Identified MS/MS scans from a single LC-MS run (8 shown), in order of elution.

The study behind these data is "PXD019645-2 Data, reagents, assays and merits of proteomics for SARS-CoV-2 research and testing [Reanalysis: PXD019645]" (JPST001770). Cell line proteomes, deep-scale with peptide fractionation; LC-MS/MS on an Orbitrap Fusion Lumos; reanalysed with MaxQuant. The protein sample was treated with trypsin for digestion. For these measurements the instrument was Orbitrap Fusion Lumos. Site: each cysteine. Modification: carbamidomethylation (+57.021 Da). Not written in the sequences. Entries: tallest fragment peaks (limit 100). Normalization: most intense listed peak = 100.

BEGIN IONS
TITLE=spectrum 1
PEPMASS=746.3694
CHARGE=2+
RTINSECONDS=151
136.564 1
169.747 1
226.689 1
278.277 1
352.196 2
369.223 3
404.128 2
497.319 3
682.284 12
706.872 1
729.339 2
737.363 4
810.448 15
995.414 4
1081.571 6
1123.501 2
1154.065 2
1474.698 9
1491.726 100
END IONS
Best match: GTHDRDPSEKPPR (90%)
Molecular formula: C61H98N22O22
Precursor error: +1.1 ppm
Matched intensity: 88%
Assignments: 352.196 is y3-NH3, 369.223 is y3, 497.319 is y4, 682.284 is b6, 737.363 is precursor-H2O++, 810.448 is y7, 995.414 is b9, 1081.571 is y9, 1123.501 is b10, 1491.726 is precursor

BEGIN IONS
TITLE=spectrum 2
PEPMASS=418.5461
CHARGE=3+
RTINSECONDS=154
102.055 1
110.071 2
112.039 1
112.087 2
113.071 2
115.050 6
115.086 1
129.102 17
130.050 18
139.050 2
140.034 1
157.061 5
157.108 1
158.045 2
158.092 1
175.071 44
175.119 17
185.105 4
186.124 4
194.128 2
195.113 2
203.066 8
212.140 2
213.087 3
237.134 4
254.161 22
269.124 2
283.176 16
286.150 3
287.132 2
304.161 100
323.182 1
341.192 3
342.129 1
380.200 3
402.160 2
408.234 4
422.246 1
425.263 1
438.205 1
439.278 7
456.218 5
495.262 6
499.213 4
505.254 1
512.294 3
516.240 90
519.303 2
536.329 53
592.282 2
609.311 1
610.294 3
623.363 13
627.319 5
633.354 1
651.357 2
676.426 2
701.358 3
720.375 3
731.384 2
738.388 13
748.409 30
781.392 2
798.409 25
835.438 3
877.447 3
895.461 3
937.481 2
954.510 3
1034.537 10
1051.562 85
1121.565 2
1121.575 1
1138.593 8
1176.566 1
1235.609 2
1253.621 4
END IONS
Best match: DSPRPGKPDER (99%)
Molecular formula: C51H84N18O19
Precursor error: +0.4 ppm
Matched intensity: 79%
Assignments: 102.055 is imm(E), 112.087 is imm(R-NH3), 157.108 is y1-H2O, 158.092 is y1-NH3, 175.071 is a2, 175.119 is y1, 186.124 is internal-GK, 203.066 is b2, 213.087 is internal-PD, 254.161 is internal-PR, 283.176 is internal-PGK, 286.150 is y2-H2O, 287.132 is y2-NH3, 304.161 is y2, 323.182 is internal-SPR-H2O, 341.192 is internal-SPR, 342.129 is internal-PDE, 380.200 is y10+++, 402.160 is y3-NH3, 408.234 is internal-PRPG, 438.205 is b4-H2O, 439.278 is internal-RPGK, 456.218 is b4, 499.213 is y4-NH3, 516.240 is y4, 536.329 is internal-PRPGK, 592.282 is b6-H2O, 610.294 is b6, 627.319 is precursor++, 701.358 is y6, 720.375 is b7-H2O, 738.388 is b7, 798.409 is y7, 835.438 is b8, 937.481 is y8-NH3, 954.510 is y8, 1034.537 is y9-NH3, 1051.562 is y9, 1121.575 is y10-NH3, 1138.593 is y10, 1253.621 is precursor

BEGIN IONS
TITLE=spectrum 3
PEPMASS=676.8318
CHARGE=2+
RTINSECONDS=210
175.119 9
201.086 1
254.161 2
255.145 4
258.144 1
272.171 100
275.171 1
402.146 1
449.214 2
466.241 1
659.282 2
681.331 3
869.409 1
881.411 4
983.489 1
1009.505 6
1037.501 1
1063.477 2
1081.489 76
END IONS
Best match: AEAEAGSPRPDPR (90%)
Molecular formula: C55H89N19O21
Precursor error: +0.7 ppm
Matched intensity: 90%
Assignments: 175.119 is y1, 201.086 is b2, 254.161 is y2-H2O, 255.145 is y2-NH3, 272.171 is y2, 466.241 is y4-H2O, 869.409 is b9, 1063.477 is b11-H2O, 1081.489 is b11

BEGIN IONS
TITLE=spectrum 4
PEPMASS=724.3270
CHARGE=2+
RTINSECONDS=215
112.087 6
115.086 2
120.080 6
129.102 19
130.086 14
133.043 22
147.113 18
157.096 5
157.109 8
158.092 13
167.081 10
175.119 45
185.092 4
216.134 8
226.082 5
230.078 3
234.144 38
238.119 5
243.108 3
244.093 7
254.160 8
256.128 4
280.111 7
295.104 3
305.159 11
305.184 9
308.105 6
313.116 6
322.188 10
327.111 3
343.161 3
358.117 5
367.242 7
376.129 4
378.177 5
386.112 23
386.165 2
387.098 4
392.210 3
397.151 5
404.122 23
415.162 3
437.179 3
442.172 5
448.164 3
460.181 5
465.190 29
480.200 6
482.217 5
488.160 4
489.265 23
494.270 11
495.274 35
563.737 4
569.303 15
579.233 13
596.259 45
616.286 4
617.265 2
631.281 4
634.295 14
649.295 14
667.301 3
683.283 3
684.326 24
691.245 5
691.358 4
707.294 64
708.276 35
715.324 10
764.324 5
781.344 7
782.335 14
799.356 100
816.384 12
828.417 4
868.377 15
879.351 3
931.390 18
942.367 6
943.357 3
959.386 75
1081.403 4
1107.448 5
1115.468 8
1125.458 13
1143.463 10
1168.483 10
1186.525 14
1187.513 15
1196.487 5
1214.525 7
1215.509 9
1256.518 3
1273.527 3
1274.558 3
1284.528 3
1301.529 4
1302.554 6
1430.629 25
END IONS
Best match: RPISDDDCPSASK (99%)
Molecular formula: C57H94N18O24S
Precursor error: -1.0 ppm
Matched intensity: 46%
Assignments: 112.087 is imm(R-NH3), 129.102 is y1-H2O, 130.086 is y1-NH3, 133.043 is imm(C(cam)), 147.113 is y1, 216.134 is y2-H2O, 234.144 is y2, 238.119 is internal-PSA-H2O, 254.160 is b2, 256.128 is internal-PSA, 305.184 is y3, 343.161 is internal-PSAS, 367.242 is b3, 392.210 is y4, 480.200 is b8++, 489.265 is y5, 563.737 is b10-NH3++, 569.303 is b5, 631.281 is y6-H2O, 649.295 is y6, 667.301 is b6-NH3, 684.326 is b6, 715.324 is precursor-H2O++, 764.324 is y7, 781.344 is b7-H2O, 782.335 is b7-NH3, 799.356 is b7, 879.351 is y8, 931.390 is a8, 942.367 is b8-NH3, 959.386 is b8, 1081.403 is y10, 1115.468 is a10, 1125.458 is b10-H2O, 1143.463 is b10, 1196.487 is b11-H2O, 1214.525 is b11, 1273.527 is y12-H2O, 1284.528 is b12-NH3, 1301.529 is b12

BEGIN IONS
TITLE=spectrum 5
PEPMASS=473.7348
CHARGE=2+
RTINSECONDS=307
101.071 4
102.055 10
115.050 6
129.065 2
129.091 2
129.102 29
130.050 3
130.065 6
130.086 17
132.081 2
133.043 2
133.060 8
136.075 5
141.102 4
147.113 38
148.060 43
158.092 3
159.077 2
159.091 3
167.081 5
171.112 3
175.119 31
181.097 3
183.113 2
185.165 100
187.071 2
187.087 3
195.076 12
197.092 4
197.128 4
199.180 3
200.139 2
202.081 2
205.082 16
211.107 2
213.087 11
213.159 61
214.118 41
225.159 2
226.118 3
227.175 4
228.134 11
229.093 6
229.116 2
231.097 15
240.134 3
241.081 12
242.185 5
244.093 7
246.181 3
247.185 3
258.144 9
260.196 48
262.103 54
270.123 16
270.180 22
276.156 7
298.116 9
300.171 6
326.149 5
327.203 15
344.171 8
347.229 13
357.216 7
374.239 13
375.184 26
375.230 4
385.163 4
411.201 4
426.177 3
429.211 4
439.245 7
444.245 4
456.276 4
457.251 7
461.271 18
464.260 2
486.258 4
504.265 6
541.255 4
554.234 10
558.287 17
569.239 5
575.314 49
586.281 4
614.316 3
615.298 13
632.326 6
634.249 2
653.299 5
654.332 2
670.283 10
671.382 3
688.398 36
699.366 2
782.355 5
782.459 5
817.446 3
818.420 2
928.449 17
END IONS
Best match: QWQEVEK (90%)
Molecular formula: C42H63N11O14
Precursor error: -0.6 ppm
Matched intensity: 17%
Assignments: 101.071 is a1, 102.055 is imm(E), 129.102 is y1-H2O, 130.086 is y1-NH3, 147.113 is y1, 159.091 is imm(W), 258.144 is y2-H2O, 276.156 is y2, 298.116 is b2-NH3, 357.216 is y3-H2O, 375.230 is y3, 426.177 is b3-NH3, 486.258 is y4-H2O, 504.265 is y4, 554.234 is b4-H2O, 614.316 is y5-H2O, 615.298 is y5-NH3, 632.326 is y5, 653.299 is b5-H2O, 782.355 is b6-H2O, 818.420 is y6

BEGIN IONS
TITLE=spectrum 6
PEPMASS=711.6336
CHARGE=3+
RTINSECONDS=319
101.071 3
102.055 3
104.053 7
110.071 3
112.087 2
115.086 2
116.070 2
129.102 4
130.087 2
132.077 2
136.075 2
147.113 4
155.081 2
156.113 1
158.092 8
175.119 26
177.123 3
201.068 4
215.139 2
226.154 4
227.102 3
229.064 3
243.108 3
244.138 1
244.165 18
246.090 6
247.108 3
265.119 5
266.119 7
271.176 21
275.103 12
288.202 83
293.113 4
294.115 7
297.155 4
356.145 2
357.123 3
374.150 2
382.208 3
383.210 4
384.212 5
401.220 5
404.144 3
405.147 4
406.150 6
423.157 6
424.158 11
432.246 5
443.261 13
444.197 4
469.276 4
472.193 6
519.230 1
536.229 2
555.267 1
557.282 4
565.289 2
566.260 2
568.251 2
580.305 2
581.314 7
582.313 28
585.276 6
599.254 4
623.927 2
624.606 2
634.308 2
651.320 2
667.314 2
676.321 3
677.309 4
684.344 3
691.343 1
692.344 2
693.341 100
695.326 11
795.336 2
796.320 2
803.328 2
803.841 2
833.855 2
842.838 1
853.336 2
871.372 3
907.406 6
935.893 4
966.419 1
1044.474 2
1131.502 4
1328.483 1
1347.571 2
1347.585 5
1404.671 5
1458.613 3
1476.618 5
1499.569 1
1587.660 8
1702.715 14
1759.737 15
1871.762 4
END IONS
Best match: MNQGPEESESHLCSDSTPK (99%)
Molecular formula: C84H133N25O36S2
Precursor error: +0.2 ppm
Matched intensity: 23%
Assignments: 101.071 is imm(Q), 102.055 is imm(E), 104.053 is imm(M), 110.071 is imm(H), 129.102 is y1-H2O, 130.087 is y1-NH3, 147.113 is y1, 226.154 is y2-H2O, 229.064 is b2-NH3, 244.165 is y2, 246.090 is b2, 356.145 is b3-H2O, 357.123 is b3-NH3, 374.150 is b3, 432.246 is y4, 566.260 is y10++, 634.308 is y6, 803.328 is y14++, 871.372 is y16-H2O++, 907.406 is y8, 935.893 is y17-NH3++, 1044.474 is y9, 1131.502 is y10, 1347.585 is y12, 1458.613 is y13-H2O, 1476.618 is y13, 1499.569 is b13, 1587.660 is y14-H2O, 1702.715 is y15, 1759.737 is y16

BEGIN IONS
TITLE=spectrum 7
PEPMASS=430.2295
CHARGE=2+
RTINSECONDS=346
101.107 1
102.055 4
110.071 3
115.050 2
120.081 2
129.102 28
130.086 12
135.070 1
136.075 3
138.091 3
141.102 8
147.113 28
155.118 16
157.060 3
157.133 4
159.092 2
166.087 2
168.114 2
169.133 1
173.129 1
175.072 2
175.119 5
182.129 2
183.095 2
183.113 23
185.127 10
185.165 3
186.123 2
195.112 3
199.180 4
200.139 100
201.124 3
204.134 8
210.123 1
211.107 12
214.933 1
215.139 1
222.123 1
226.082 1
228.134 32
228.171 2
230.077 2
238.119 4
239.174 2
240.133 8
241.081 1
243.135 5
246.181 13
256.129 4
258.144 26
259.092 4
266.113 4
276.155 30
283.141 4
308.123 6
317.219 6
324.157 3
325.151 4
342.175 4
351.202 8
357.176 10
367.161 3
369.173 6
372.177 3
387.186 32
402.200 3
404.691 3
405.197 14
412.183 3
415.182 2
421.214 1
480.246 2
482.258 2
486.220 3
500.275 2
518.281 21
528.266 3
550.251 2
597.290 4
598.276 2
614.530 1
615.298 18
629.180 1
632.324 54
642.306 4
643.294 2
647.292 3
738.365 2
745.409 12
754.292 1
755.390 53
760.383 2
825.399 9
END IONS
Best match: NLNLEEK (99%)
Molecular formula: C36H62N10O14
Precursor error: -0.3 ppm
Matched intensity: 60%
Assignments: 101.107 is imm(K), 102.055 is imm(E), 129.102 is y1-H2O, 130.086 is y1-NH3, 147.113 is y1, 200.139 is a2, 210.123 is b2-H2O, 211.107 is b2-NH3, 215.139 is internal-LE-CO, 228.134 is b2, 241.081 is internal-EE-H2O, 243.135 is internal-LE, 258.144 is y2-H2O, 259.092 is internal-EE, 276.155 is y2, 325.151 is b3-NH3, 342.175 is b3, 357.176 is internal-NLE, 372.177 is internal-LEE, 387.186 is y3-H2O, 405.197 is y3, 486.220 is internal-NLEE, 500.275 is y4-H2O, 518.281 is y4, 615.298 is y5-NH3, 632.324 is y5, 745.409 is y6

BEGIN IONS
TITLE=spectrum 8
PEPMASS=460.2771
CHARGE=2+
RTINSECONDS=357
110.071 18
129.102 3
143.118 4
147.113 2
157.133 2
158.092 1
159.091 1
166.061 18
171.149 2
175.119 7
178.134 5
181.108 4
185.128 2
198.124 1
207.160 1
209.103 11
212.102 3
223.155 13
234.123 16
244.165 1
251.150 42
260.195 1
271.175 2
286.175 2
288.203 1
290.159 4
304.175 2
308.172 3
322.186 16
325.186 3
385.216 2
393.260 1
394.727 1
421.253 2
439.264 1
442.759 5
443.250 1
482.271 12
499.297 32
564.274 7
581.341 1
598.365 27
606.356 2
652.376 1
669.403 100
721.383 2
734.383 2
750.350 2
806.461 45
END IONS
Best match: LHAVPNLR (99%)
Molecular formula: C41H70N14O10
Precursor error: -0.3 ppm
Matched intensity: 80%
Assignments: 110.071 is imm(H), 158.092 is y1-NH3, 175.119 is y1, 181.108 is internal-HA-CO, 209.103 is internal-HA, 212.102 is internal-PN, 223.155 is a2, 251.150 is b2, 271.175 is y2-NH3, 288.203 is y2, 304.175 is b3-H2O, 308.172 is internal-HAV, 322.186 is b3, 325.186 is internal-PNL, 385.216 is y3-NH3, 393.260 is a4, 421.253 is b4, 482.271 is y4-NH3, 499.297 is y4, 581.341 is y5-NH3, 598.365 is y5, 652.376 is y6-NH3, 669.403 is y6, 806.461 is y7